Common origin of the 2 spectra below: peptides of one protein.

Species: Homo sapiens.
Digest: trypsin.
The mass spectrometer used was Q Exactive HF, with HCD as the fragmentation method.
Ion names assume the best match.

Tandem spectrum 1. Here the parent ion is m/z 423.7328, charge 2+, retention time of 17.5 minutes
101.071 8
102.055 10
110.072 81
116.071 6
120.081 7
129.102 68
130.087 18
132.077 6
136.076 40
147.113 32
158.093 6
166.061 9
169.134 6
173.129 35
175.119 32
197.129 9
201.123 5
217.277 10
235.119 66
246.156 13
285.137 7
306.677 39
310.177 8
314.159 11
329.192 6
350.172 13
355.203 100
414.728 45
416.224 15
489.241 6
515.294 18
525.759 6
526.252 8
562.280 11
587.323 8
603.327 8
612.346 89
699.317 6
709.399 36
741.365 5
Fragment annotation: y1 +R = 175.119, y3 +PG = 329.192, y4 +S = 416.224, y5 +V = 515.294, y6 +P = 612.346, y6²⁺ = 306.677, y7 +P = 709.399, y7²⁺ = 355.203, b2 +HP = 235.119, y1-NH3 = 158.093, b3-H2O = 314.159, prec-H2O²⁺ = 414.728, int(PV-CO) = 169.134, int(PV) = 197.129, Imm-H = 110.072
Best hit: HPPVSPGR (confidence 0.99)

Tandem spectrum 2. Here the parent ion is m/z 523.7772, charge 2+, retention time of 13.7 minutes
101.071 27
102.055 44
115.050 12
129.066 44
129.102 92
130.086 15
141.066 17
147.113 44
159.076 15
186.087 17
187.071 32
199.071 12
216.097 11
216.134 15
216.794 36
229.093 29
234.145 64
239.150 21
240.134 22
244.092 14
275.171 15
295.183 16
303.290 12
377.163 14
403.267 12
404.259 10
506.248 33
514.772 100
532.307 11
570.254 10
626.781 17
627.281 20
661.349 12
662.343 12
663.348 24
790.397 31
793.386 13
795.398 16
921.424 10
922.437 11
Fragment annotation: y1 +K = 147.113, y2 +S = 234.145, y5 +QAV = 532.307, y6 +E = 661.349, y7 +E = 790.397, y1-H2O = 129.102, y1-NH3 = 130.086, y2-H2O = 216.134, b2-H2O = 239.150, b2-NH3 = 240.134, b7-H2O = 795.398, a1 = 101.071, prec-H2O²⁺ = 514.772, Imm-E = 102.055
Best hit: QKEEQAVSK (confidence 0.99)

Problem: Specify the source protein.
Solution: Ankyrin-2 (ANK2, Q01484).